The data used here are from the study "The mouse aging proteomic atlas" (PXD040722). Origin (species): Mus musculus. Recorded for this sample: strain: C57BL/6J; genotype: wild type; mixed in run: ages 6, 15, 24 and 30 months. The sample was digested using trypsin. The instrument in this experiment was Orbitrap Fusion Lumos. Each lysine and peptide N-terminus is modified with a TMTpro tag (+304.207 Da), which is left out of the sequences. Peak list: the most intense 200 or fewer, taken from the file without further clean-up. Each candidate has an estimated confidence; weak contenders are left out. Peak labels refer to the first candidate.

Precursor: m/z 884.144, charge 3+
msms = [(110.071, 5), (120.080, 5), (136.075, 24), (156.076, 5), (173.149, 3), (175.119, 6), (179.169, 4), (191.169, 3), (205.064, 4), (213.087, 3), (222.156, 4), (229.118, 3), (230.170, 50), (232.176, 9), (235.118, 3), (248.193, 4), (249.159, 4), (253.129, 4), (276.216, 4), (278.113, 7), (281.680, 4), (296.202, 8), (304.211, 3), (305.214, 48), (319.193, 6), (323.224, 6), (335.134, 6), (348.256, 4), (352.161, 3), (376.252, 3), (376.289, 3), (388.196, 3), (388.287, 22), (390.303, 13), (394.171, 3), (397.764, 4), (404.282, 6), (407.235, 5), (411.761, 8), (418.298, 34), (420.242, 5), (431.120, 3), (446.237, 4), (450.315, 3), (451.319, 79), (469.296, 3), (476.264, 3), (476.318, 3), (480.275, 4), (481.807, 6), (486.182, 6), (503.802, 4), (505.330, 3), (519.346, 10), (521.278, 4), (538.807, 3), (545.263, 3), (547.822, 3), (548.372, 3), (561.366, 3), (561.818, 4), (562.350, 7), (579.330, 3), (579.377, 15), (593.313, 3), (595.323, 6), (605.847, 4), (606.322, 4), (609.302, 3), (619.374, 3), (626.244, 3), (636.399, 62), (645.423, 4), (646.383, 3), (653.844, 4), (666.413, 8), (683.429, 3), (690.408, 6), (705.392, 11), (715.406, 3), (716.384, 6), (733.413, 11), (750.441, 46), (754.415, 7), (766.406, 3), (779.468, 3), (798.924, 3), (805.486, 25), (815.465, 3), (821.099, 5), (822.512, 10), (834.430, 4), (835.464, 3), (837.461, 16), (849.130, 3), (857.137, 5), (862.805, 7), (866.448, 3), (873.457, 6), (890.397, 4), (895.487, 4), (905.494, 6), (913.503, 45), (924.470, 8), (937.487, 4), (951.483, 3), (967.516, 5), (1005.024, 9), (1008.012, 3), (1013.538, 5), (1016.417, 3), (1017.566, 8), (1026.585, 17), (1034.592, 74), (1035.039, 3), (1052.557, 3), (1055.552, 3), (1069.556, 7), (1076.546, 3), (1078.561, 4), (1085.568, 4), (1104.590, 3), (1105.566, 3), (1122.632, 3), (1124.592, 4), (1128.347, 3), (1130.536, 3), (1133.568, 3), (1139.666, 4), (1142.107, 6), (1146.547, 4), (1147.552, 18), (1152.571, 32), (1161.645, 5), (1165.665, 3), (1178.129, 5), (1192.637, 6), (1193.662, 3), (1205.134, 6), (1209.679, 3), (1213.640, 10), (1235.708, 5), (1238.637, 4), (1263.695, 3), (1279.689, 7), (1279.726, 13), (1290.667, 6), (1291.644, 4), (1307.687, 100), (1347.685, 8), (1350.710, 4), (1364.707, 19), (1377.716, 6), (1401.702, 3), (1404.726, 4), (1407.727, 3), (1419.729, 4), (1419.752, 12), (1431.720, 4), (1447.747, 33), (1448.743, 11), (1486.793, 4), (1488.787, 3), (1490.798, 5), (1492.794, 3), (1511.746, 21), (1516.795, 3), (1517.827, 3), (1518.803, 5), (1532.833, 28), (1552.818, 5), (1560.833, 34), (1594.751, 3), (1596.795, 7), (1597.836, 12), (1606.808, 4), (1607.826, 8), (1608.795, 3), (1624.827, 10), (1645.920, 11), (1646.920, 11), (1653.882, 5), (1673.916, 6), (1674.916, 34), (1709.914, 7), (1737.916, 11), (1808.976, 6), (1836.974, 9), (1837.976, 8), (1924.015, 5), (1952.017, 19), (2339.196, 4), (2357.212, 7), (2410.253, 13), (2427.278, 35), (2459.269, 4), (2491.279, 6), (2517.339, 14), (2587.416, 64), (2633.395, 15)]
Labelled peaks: 120.080 F immonium, 136.075 Y immonium, 205.064 int(GM(ox)), 213.087 int(PD), 278.113 int(YN), 281.680 y2-NH3++, 305.214 whole tag, 335.134 int(YNG), 390.303 a1, 411.761 b4++, 418.298 b1, 451.319 y1, 486.182 int(PDSAD), 519.346 b2, 561.366 y2-H2O, 562.350 y2-NH3, 579.377 y2, 619.374 y3-NH3, 636.399 y3, 666.413 b3, 733.413 y4-NH3, 750.441 y4, 805.486 b4-NH3, 822.512 b4, 862.805 prec-CH4SO+++, 913.503 y5, 1008.012 b15++, 1017.566 b6-NH3, 1026.585 y6, 1034.592 b6, 1104.590 b7-NH3, 1139.666 y7, 1279.689 a9, 1279.726 y9-CH4SO, 1290.667 b9-NH3, 1307.687 b9, 1347.685 b10-NH3, 1364.707 b10, 1447.747 b11-CH4SO, 1448.743 b11-CH4SO isotope, 1511.746 b11, 1552.818 y12-CH4SO, 1560.833 b12-CH4SO, 1606.808 b12-H2O, 1624.827 b12, 1673.916 b13-CH4SO, 1709.914 a13, 1737.916 b13, 1836.974 b14-CH4SO, 1837.976 b14-CH4SO isotope
ID: ITFRPDSADGM(ox)LLYNGQK (0.99)
Mods: oxidation on M11
Molecular formula: C105[13C]14H190N26[15N]4O35S
Monoisotopic mass: 2649.4082 Da
Share of listed intensity explained: 48%
Bonds covered: 14 of 17
From protein: Basement membrane-specific heparan sulfate proteoglycan core protein (Hspg2, Q05793)
Location: 3011-3028
Neutral mass: 2649.410 Da